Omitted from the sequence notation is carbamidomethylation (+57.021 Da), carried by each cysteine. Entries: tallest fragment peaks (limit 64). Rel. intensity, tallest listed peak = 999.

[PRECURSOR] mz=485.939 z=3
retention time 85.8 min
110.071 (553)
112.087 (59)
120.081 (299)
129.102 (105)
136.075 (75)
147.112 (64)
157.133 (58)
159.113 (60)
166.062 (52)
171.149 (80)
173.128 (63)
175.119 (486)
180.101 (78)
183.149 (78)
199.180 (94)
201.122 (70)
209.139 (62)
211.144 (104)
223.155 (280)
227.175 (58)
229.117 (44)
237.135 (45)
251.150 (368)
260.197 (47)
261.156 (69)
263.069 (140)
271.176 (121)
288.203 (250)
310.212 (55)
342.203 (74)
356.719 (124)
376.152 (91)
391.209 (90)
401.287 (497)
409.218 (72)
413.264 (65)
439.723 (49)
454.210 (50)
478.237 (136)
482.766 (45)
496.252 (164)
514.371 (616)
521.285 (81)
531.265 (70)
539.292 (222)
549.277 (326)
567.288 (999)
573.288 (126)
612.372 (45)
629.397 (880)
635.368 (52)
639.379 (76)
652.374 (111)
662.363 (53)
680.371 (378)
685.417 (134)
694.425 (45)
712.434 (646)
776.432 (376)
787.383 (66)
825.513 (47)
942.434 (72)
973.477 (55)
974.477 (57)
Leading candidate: HIGTSAIM[Oxidation]DLLLR
Confidence: 80%
Other candidates: HIGTSALM[Oxidation]DLLLR - 20%
The sequence fits with Ile and with Leu.
Explained peaks, assuming the first:
- immonium H, 110.071
- immonium R-NH3, 112.087
- y1, 175.119
- internal LL-CO, 199.180
- internal DL-CO, 201.122
- a2, 223.155
- internal LL, 227.175
- internal DL, 229.117
- b2, 251.150
- internal M[Oxidation]D, 263.069
- y2-NH3, 271.176
- y2, 288.203
- internal DLL, 342.203
- internal IM[Oxidation]D, 376.152
- b4-H2O, 391.209
- y3, 401.287
- b4, 409.218
- b5-H2O, 478.237
- b5, 496.252
- y4, 514.371
- a6, 539.292
- b6-H2O, 549.277
- b6, 567.288
- y5-NH3, 612.372
- y5, 629.397
- a7, 652.374
- b7-H2O, 662.363
- b7, 680.371
- y6-CH4SO, 712.434
- y6, 776.432
- y7-CH4SO, 825.513
- b9, 942.434

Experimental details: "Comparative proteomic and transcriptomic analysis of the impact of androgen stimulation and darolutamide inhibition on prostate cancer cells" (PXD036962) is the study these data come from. Organism(s): Homo sapiens. Proteolytic enzyme: trypsin. Instrument used: Q Exactive Plus. Fragmentation used: HCD.